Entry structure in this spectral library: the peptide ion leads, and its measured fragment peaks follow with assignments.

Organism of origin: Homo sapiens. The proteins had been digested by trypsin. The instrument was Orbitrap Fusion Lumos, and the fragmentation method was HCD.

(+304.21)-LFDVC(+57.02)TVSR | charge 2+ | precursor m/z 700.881
1240.616[100]
721.365[99] <y6>
1245.634[98]
1239.617[89]
1244.631[73]
1243.627[58]
680.394[54] <b3>
178.407[49]
983.461[31] <y8>
1238.619[26]
418.298[22] <b1>
175.118[20] <y1>
779.462[18] <b4>
1222.594[17]
1228.612[15]
1171.589[13]
390.303[12] <a1>
1226.612[11]
836.392[10] <y7>
1040.540[10] <b6>
245.124[10] <y2-NH3>
305.214[10] <intact tag>
939.492[10] <b5>
1096.544[9]
230.169[9]
1225.604[8]
691.875[8] <precursor-H2O^2>
848.484[8]
622.297[7] <y5>
1022.529[7] <b6-H2O>
262.150[7] <y2>
1168.579[6]
565.366[6] <b2>
1269.616[6]
462.266[5] <y4>
1273.629[5]
1274.632[5]
1272.624[5]
1153.568[5]
343.143[5] <int. VC(+57.02)T-H2O>
1221.600[5]
703.356[4] <y6-H2O>
655.374[4]
1268.613[4]
361.218[4] <y3>
678.867[4]
424.745[4]
158.092[4] <y1-NH3>
233.180[4]
344.192[4] <y3-NH3>
466.264[4]
1201.610[3]
1267.613[3]
1139.609[3] <b7>
996.513[3]
605.270[3] <y5-NH3>
1266.617[3]
475.269[3]
677.339[3]
138.402[3]
819.366[3] <y7-NH3>
137.733[3]
390.235[2]
137.844[2]
1121.595[2] <b7-H2O>
445.240[2] <y4-NH3>
911.499[2] <a5>
1200.610[2]
1195.593[2]
138.513[2]
1148.608[2]
361.152[2] <int. VC(+57.02)T>
1154.625[2]
1197.594[2]
965.450[2] <y8-H2O>
929.568[2]
1111.611[2] <a7>
630.355[2]
1210.590[2]
138.290[2]
442.211[2]
138.179[2]
263.101[2]
751.470[2] <a4>
949.527[2]
444.256[2] <y4-H2O>
137.849[2]
1012.543[2] <a6>
202.118[1]
199.782[1]
362.170[1] <int. FDV>
138.294[1]
244.074[1]
173.128[1]
138.406[1]
1150.556[1]
244.140[1] <y2-H2O>
179.169[1]
137.956[1]
137.738[1]
Confidence: 0.99